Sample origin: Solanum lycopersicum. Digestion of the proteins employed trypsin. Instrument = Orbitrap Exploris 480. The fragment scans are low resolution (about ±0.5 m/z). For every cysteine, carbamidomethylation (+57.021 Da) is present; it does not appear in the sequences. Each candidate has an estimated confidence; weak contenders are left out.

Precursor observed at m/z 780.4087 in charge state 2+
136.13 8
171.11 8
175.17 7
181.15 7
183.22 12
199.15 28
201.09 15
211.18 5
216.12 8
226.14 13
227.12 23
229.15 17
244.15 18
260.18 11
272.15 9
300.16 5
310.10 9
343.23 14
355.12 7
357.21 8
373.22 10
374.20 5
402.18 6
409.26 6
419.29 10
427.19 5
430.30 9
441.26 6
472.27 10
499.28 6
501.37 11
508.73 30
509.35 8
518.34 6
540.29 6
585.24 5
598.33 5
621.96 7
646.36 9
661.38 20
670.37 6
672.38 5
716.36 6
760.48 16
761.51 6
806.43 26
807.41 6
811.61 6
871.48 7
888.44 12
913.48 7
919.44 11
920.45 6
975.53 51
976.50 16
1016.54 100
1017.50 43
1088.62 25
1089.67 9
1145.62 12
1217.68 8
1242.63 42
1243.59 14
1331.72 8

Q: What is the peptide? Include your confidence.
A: VENELSQVCAGILK (prob. 0.99)

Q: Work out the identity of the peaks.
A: 260.18 = y2, 373.22 = y3, 430.30 = y4, 501.37 = y5, 661.38 = y6, 760.48 = y7, 888.44 = y8, 975.53 = y9, 1088.62 = y10, 1217.68 = y11, 1331.72 = y12, 229.15 = b2, 343.23 = b3, 472.27 = b4, 585.24 = b5, 672.38 = b6, 211.18 = b2-H2O, 201.09 = a2, 761.51 = y7 13C, 976.50 = y9 13C, 1089.67 = y10 13C

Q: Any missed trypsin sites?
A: Zero missed sites.

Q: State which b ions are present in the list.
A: b2, b3, b4, b5 and b6.

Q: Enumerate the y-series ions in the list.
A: y2, y3, y4, y5, y6, y7, y8, y9, y10, y11 and y12.

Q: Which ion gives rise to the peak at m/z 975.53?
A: Peak m/z 975.53 -> y9: the last 9 residues (SQVCAGILK), charge 1+.